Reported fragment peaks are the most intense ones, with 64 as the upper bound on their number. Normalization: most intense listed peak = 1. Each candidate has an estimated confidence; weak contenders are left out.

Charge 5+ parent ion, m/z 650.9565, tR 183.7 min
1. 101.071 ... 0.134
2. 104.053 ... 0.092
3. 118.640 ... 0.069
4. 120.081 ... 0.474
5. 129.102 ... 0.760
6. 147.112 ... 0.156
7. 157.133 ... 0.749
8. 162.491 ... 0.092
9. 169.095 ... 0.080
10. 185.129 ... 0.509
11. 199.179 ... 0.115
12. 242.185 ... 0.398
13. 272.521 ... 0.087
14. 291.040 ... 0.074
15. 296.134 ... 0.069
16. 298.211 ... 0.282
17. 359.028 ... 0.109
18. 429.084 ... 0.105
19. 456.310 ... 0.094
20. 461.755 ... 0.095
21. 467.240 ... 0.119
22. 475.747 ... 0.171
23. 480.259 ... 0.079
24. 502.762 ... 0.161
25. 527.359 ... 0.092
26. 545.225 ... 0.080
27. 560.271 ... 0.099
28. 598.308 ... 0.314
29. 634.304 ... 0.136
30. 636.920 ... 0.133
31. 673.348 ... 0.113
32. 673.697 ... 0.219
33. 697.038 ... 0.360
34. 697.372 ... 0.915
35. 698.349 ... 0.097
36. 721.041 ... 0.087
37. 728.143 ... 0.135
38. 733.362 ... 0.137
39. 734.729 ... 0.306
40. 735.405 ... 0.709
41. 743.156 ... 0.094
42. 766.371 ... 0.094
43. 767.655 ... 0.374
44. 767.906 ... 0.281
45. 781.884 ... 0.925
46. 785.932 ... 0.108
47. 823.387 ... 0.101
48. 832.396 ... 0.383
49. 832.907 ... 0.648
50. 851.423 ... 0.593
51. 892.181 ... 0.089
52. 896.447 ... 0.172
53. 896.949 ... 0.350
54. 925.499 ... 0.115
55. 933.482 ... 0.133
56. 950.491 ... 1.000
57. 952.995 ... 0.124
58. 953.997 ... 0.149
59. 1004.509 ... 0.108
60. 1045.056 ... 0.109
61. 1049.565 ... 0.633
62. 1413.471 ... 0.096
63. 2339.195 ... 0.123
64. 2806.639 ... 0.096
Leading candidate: ALTGHLEEVVLALLKTPAQFDADELRAAMK
ID confidence: 99%
Modified residues: none | Error: +0.9 ppm | Share of listed intensity explained: 61% | Backbone bonds with an ion: 15 of 29 | Species: Homo sapiens | Order taken from the database: A1-L2, T3-H5, L6-E8, A12-L13, A18-F20, D23-M29
Interpreted peaks: Q immonium = 101.07, M immonium = 104.05, F immonium = 120.08, y1-H2O = 129.10, y1 = 147.11, a2 = 157.13, int. PA = 169.10, b2 = 185.13, int. LK = 242.19, int. TGH = 296.13, int. LAL = 298.21, y8++ = 467.24, b9++ = 475.75, b5 = 480.26, y9++ = 502.76, y10++ = 560.27, y19+++ = 697.04, y13++ = 733.36, y20+++ = 734.73, y14++ = 781.88, y15++ = 832.40, b8 = 851.42, y16++ = 896.45, y16++ isotope = 896.95, y8 = 933.48, b9 = 950.49, y17++ = 953.00, y9 = 1004.51, y19++ = 1045.06, b10 = 1049.57

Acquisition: The origin of the sample is Homo sapiens. Sample details: material: UPS1 protein standard spike-in; dose: 100 fmol UPS1; method: Q Exactive shotgun LC-MS/MS. Proteins were proteolysed with trypsin. Peptides were fragmented with HCD.